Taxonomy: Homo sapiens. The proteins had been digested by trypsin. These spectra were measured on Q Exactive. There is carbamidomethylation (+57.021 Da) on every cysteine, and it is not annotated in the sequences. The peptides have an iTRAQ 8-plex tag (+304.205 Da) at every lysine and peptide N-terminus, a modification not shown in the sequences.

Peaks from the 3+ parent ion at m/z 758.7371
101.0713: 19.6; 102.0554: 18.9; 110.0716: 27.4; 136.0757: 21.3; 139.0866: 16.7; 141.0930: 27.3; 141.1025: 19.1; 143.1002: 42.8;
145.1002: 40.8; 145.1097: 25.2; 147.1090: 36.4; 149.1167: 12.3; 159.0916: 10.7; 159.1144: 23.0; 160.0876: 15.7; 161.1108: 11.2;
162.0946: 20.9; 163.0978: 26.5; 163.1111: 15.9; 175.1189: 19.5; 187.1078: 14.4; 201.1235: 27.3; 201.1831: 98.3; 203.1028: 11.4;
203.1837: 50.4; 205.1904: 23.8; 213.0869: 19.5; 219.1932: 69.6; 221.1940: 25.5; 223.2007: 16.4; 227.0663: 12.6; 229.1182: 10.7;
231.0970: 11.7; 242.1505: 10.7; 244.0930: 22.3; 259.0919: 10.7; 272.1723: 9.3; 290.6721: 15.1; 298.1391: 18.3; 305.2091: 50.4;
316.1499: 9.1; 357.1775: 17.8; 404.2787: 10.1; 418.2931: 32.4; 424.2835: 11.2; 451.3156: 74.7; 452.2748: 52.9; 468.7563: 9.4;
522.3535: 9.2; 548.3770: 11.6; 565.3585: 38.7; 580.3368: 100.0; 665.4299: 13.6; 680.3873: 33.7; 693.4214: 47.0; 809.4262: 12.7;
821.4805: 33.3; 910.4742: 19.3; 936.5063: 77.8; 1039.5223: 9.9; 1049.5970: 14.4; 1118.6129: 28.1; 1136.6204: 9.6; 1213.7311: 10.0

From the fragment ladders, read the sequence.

For the precursor at m/z 758.7371 in charge state 3+, the neutral mass is 2273.189 Da.

The y series goes from the C-terminus, and its starting value is water plus a proton (19.018):
y1 451.3156: +432.2978 = K(+304.21)
y2 565.3585: +114.0429 = N
y3 680.3873: +115.0288 = D
y4 809.4262: +129.0389 = E
y5 910.4742: +101.0480 = T
y6 1039.5223: +129.0481 = E
The gap from the last y ion to the whole peptide (MH+) is 1234.67, which corresponds to residues not identified by this step

Take a proton (1.007) as the start and read the b series from the N-terminus:
b1 452.2748: +451.2675 = F with the terminal +304.21
b2 580.3368: +128.0620 = Q
b3 693.4214: +113.0846 = L/I
b4 821.4805: +128.0591 = Q
b5 936.5063: +115.0258 = D
b6 1049.5970: +113.0907 = L/I
b7 1136.6204: +87.0234 = S

The complement of y 1039.5223 lies 99.06 from b 1136.6204: V

Peptide: FQIQDISVETEDNK | calculated mass: 2273.200 Da. These steps cannot tell L from I.

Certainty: 99%
Matched peaks: 580.3368 [b2] | 936.5063 [b5] | 451.3156 [y1] | 452.2748 [b1] | 305.2091 [intact tag] | 693.4214 [b3] | 565.3585 [y2] | 680.3873 [y3] | 821.4805 [b4] | 1118.6129 [b7-H2O] | 101.0713 [imm Q] | 910.4742 [y5] | 102.0554 [imm E] | 298.1391 [int. DIS-H2O] | 357.1775 [int. IQD] | 1049.5970 [b6] | 665.4299 [a3] | 809.4262 [y4] | 424.2835 [a1] | 1039.5223 [y6] | 1136.6204 [b7] | 316.1499 [int. DIS]